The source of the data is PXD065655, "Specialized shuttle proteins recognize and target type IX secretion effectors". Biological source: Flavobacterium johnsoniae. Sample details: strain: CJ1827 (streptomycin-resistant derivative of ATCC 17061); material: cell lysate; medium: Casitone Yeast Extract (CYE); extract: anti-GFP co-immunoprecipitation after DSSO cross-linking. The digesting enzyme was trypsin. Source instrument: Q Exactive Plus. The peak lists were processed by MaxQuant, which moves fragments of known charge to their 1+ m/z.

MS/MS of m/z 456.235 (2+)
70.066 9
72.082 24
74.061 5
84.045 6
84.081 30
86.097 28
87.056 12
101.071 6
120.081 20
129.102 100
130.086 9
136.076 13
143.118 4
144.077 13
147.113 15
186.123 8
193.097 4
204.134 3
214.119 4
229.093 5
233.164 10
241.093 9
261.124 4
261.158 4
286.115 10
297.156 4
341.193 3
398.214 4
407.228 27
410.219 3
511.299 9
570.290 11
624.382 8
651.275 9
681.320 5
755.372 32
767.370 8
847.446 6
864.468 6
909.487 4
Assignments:
y1	147.113
y3	407.228
y4	570.290
y6	755.372
b2	214.119
y1-NH3	130.086
y5-NH3	681.320
a1	129.102
a2	186.123
int. YP	261.124
immonium P	70.066
immonium V	72.082
immonium Q-NH3	84.045
immonium K-NH3	84.081
immonium Q	101.071
immonium Y	136.076
Putative peptide: (cam)-VGQYPYK
Reliability: very likely, 85%
Modifications: carbamidomethylation on the N-terminus | Monoisotopic mass: 910.4549 Da | Matched intensity: 61% | Backbone bonds with an ion: 5 of 6 | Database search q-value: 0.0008 | From protein: Peptidase family M1 (SAMN05444388_101750, A0A1M5H924) | Taxon: Flavobacterium johnsoniae